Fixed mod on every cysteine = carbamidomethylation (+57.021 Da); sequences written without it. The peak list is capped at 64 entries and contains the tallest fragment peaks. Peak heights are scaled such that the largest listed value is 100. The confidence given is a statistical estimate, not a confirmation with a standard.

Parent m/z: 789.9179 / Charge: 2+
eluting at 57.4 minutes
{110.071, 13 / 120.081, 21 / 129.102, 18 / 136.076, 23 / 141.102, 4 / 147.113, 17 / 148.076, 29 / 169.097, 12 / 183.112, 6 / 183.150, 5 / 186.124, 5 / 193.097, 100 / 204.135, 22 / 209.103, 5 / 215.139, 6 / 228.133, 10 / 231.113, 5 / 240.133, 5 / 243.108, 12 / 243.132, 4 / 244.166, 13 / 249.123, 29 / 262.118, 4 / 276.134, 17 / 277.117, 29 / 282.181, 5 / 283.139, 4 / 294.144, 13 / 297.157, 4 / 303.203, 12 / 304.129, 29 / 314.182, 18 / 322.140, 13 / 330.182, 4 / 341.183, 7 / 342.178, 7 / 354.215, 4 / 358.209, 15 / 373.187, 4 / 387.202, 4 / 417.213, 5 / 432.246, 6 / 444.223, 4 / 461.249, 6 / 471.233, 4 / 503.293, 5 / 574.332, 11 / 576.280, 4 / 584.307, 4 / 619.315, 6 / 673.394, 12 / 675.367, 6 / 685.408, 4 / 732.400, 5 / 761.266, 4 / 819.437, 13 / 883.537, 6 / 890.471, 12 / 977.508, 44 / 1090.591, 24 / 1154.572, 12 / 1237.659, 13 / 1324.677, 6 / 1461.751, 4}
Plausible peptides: {"GGVGAFLSASLNFNPK": 0.99}
Modified residues: none
Molecular formula: C72H111N19O21
Error: +0.7 ppm
Intensity explained: 34%
Species: Helicobacter pylori
Observed mass: 1577.821 Da
Ions assigned: y9 at 977.508, y10 at 1090.591, immonium F at 120.081, y1-H2O at 129.102, a5 at 314.182, GAF internal at 276.134, y1 at 147.113, y3 at 358.209, y7 at 819.437, y11 at 1237.659, y2 at 244.166, y8 at 890.471, VGA internal at 228.133, y3-NH3 at 341.183, b5 at 342.178, y5 at 619.315, y6 at 732.400, a3 at 186.124, b6-H2O at 471.233

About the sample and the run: Experimental condition: organism: Helicobacter pylori. Proteolytic enzyme: trypsin.